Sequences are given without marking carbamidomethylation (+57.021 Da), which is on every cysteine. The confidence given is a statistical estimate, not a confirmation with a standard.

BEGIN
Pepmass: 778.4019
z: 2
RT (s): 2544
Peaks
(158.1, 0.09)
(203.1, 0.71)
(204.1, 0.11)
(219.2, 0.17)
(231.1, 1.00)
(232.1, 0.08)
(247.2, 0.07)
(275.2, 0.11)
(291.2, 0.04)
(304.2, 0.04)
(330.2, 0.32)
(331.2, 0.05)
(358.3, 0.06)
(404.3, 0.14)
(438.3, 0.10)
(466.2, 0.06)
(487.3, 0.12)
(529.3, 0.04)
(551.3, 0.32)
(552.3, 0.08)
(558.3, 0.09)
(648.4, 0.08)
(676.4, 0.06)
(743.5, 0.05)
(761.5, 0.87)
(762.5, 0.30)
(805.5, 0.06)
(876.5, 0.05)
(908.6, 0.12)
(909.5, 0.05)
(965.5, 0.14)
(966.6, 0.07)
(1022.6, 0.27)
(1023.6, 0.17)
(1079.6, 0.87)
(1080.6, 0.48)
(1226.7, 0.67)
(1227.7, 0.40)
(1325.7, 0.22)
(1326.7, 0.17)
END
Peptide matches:
#1 MVVFGGGFPIFEAGK: firm, 99%
PTMs: none | Chemical formula: C75H110N16O18S | Calculated monoisotopic mass: 1554.7905 Da | Precursor error: -0.8 ppm | Bond coverage: 11 of 14 | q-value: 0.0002 | Measured neutral mass: 1554.789 Da | Residues whose order the peaks leave open: M1-V2, P9-I10, G14-K15
Fragment ions:
- a2, 203.1
- y2, 204.1
- b2, 231.1
- y3, 275.2
- b3, 330.2
- y4, 404.3
- y5, 551.3
- y5 isotope, 552.3
- b7, 648.4
- y7-H2O, 743.5
- y7, 761.5
- y7 isotope, 762.5
- y8, 908.6
- y8 isotope, 909.5
- y9, 965.5
- y9 isotope, 966.6
- y10, 1022.6
- y10 isotope, 1023.6
- y11, 1079.6
- y11 isotope, 1080.6
- y12, 1226.7
- y12 isotope, 1227.7
- y13, 1325.7
- y13 isotope, 1326.7

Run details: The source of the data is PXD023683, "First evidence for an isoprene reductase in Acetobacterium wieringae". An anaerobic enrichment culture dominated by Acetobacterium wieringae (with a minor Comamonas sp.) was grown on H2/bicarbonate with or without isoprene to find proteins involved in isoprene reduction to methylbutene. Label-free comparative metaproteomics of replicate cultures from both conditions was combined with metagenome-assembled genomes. Sample details: organism: enrichment culture (Acetobacterium wieringae and Comamonas sp.); material: cells; medium: H2/bicarbonate minimal medium; treatment: isoprene; time: 10 days. Digestion: trypsin. For these measurements the instrument was Orbitrap Fusion Lumos and fragmentation was done by HCD. MS2 resolution: low (0.5 m/z tolerance).